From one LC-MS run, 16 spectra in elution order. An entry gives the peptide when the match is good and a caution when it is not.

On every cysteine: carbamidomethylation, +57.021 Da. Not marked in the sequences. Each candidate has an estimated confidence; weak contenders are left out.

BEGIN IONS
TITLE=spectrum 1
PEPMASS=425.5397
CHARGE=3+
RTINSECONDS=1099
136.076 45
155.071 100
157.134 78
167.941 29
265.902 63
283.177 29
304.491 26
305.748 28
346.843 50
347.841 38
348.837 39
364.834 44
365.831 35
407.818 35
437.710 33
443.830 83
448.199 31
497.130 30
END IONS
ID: no reliable match

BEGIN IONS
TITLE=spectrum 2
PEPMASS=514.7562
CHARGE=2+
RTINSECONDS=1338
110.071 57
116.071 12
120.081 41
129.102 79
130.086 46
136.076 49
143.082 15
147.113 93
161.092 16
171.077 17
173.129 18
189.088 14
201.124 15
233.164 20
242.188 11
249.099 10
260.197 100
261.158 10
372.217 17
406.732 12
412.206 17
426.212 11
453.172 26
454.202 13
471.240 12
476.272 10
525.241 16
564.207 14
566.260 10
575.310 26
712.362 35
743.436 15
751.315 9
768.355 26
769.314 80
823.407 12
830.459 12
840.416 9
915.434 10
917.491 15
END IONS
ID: KYM(+15.99)NTDIK [weak, 45%]
Peak assignments:
147.113  y1 +K
260.197  y2 +I
476.272  y4 +TD
769.314  b6
129.102  y1-H2O
130.086  y1-NH3
242.188  y2-H2O
751.315  b6-H2O
136.076  Y immonium

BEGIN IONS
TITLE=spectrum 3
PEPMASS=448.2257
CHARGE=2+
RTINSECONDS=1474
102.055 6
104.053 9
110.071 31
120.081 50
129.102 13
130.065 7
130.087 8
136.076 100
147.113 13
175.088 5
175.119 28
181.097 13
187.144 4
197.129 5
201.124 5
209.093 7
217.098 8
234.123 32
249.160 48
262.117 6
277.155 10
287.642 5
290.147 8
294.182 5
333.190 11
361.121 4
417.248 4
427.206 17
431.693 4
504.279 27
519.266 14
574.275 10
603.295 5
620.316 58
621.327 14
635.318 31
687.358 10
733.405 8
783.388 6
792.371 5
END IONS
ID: (-17.03)-QPLFHDR [strong, 90%]
Cleavages seen: 5 of 6
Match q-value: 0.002
Peak assignments:
175.119  y1 +R
290.147  y2 +D
427.206  y3 +H
574.275  y4 +F
287.642  y4(2+)
687.358  y5 +L
209.093  b2 +(-17.03)-QP
181.097  a2
294.182  a3
110.071  H immonium
120.081  F immonium

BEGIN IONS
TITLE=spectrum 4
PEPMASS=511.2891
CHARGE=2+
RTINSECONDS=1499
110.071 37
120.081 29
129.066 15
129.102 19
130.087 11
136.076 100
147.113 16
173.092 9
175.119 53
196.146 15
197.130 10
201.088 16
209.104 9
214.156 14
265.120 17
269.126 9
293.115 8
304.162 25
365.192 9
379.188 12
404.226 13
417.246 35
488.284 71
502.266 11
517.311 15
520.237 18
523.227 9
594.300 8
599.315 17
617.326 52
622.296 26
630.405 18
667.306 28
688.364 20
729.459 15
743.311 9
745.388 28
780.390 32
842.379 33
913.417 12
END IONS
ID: EYVLITQR [moderate, 80%]
Peak assignments:
175.119  y1 +R
404.226  y3 +TQ
517.311  y4 +I
729.459  y6 +VL
293.115  b2 +EY
265.120  a2
136.076  Y immonium

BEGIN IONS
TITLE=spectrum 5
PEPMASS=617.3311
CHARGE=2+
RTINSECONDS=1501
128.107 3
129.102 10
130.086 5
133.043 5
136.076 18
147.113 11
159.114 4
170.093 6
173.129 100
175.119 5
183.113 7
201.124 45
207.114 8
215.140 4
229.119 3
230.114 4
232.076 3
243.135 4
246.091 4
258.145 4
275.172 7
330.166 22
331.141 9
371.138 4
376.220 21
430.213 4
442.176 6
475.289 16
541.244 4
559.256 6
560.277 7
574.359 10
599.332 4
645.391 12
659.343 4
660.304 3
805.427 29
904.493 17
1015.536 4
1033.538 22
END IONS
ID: no peptide assigned

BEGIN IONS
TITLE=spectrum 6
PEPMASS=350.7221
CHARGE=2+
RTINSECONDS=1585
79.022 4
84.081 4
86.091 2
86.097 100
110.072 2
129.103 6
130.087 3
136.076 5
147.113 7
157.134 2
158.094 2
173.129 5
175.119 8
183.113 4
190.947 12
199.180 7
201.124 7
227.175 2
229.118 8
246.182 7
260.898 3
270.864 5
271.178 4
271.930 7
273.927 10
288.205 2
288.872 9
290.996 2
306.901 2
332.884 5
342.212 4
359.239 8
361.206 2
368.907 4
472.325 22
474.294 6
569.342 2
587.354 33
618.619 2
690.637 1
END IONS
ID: unassigned

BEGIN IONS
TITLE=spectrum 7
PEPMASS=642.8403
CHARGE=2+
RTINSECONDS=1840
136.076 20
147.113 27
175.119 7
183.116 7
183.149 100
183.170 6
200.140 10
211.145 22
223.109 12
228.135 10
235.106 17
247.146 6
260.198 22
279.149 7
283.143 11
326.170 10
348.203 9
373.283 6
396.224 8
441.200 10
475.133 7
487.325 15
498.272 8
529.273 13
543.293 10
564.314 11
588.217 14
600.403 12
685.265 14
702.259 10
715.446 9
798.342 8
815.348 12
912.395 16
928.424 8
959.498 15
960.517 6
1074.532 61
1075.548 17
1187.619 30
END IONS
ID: PLDDEDINILK [strong, 90%]
Cleavages seen: 10 of 10
Peak assignments:
147.113  y1 +K
260.198  y2 +L
373.283  y3 +I
487.325  y4 +N
600.403  y5 +I
715.446  y6 +D
959.498  y8 +DE
1074.532  y9 +D
1187.619  y10 +L
211.145  b2 +PL
326.170  b3 +D
441.200  b4 +D
685.265  b6 +ED
798.342  b7 +I
912.395  b8 +N
183.149  a2
200.140  internal IN-CO
228.135  internal IN
475.133  internal DDED

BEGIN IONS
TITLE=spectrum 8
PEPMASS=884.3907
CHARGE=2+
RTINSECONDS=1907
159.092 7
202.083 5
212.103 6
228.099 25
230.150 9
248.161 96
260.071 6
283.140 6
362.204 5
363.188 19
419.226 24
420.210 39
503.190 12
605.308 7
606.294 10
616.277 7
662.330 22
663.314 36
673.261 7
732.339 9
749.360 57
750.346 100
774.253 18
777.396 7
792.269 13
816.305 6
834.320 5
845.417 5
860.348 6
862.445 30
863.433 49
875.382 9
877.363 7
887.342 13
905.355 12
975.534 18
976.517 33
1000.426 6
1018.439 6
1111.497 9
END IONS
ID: no reliable match

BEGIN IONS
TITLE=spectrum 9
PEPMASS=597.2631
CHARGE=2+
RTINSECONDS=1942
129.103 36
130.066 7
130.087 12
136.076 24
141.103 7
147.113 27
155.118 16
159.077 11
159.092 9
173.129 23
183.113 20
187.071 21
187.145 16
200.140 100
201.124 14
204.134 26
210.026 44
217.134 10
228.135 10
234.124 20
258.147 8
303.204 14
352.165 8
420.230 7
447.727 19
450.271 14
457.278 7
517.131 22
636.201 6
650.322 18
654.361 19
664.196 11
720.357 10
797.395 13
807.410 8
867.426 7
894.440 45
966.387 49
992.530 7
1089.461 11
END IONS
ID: not identified

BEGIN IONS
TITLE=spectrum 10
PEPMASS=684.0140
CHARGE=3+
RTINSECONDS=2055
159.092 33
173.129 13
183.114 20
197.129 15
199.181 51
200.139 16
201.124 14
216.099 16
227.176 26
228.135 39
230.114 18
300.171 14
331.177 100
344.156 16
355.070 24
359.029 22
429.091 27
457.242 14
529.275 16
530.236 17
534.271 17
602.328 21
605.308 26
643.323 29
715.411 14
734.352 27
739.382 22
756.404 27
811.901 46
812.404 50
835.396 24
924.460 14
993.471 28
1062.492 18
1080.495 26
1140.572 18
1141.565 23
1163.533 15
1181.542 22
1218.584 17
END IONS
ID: not identified

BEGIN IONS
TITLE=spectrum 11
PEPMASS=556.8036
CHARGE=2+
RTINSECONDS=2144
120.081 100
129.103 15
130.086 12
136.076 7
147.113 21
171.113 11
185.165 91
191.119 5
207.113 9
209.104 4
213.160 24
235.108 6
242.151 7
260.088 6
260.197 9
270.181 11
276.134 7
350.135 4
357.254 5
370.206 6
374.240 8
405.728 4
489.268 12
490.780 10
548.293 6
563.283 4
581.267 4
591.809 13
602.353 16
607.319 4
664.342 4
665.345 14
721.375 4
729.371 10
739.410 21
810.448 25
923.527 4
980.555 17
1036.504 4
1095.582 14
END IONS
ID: no reliable match

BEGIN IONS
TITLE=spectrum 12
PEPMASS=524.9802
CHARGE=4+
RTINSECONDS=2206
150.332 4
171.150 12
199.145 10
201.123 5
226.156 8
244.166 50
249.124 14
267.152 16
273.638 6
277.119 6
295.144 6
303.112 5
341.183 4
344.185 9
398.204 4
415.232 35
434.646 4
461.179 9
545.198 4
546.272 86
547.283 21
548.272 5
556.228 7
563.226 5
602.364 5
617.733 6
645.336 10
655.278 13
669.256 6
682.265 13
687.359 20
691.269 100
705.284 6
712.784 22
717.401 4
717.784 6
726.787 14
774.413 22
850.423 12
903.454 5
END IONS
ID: no peptide assigned

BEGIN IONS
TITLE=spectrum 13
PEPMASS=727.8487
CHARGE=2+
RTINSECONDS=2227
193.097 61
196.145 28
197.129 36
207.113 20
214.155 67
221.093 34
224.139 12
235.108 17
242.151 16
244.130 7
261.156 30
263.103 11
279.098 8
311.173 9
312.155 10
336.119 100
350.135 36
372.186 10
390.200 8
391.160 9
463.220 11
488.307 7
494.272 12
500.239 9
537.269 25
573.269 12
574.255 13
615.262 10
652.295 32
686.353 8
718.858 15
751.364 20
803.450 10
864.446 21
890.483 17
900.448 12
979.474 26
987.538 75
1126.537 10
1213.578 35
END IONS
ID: unknown

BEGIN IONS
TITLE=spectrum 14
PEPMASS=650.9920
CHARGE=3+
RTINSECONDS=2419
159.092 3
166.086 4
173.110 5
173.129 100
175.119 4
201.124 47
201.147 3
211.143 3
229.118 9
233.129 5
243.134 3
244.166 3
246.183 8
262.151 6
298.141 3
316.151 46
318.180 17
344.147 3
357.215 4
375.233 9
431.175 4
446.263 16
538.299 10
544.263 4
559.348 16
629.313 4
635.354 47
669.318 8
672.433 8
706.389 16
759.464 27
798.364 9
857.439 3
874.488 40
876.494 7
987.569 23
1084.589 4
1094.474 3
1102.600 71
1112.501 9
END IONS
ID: no reliable match

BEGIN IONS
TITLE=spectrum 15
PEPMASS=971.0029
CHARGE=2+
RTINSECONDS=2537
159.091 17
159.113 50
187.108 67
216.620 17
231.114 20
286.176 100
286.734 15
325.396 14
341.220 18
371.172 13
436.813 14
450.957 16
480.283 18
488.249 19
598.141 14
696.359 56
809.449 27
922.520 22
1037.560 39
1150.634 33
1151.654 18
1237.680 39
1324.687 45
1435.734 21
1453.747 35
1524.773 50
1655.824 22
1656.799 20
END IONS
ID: no peptide assigned

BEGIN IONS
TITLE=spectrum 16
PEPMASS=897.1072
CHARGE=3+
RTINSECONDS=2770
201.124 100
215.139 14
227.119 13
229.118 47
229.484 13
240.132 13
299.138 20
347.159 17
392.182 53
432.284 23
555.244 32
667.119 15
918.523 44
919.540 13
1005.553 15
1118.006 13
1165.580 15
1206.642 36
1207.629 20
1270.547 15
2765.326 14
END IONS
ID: unidentified

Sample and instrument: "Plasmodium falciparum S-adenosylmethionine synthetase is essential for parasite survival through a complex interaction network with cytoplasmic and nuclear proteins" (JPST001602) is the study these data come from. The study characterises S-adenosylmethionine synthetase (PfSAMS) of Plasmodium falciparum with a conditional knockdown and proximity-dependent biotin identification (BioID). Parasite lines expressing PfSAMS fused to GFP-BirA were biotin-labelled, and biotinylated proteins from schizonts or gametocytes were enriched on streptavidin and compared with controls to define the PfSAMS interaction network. The sample: organism: Plasmodium falciparum; strain: NF54; extract: streptavidin pull-down of biotinylated proteins; method: nanoLC-MS/MS Orbitrap Exploris 480 DDA positive mode. Protease: trypsin. Ion dissociation was performed by HCD.